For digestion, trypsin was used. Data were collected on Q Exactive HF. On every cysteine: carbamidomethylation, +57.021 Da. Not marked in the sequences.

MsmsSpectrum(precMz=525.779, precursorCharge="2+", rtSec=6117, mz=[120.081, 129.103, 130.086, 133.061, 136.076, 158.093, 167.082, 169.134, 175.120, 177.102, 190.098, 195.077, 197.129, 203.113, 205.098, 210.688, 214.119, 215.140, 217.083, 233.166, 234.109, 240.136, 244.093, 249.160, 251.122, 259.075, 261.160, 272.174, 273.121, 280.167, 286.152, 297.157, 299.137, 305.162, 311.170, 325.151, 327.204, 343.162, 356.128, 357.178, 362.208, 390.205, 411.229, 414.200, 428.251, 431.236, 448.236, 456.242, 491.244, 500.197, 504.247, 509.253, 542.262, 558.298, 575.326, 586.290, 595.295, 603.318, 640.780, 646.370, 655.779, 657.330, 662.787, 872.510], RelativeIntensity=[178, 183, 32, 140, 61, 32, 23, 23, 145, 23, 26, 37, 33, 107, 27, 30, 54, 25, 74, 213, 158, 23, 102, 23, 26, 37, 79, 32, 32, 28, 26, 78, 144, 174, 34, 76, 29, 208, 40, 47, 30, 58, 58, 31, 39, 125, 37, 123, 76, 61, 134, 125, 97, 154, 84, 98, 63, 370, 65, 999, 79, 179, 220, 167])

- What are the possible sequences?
  FIENVLTTN
Certainty: almost certain

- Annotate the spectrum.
  m/z 120.08: F immonium
m/z 133.06: y1
m/z 217.08: y2-NH3
m/z 233.17: a2
m/z 234.11: y2
m/z 261.16: b2
m/z 325.15: int. ENV-H2O
m/z 327.20: int. NVL
m/z 343.16: int. ENV
m/z 357.18: int. IEN
m/z 362.21: a3
m/z 390.21: b3
m/z 428.25: int. NVLT
m/z 504.25: b4
m/z 586.29: b5-NH3
m/z 603.32: b5

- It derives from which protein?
  Phospholipase/carboxylesterase (TGVEG_228290, V5BB34, Toxoplasma gondii), residues 476 to 484 (other genes whose proteins hold it: 1).

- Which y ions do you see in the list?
  y1 and y2.

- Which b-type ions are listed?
  b2, b3, b4 and b5.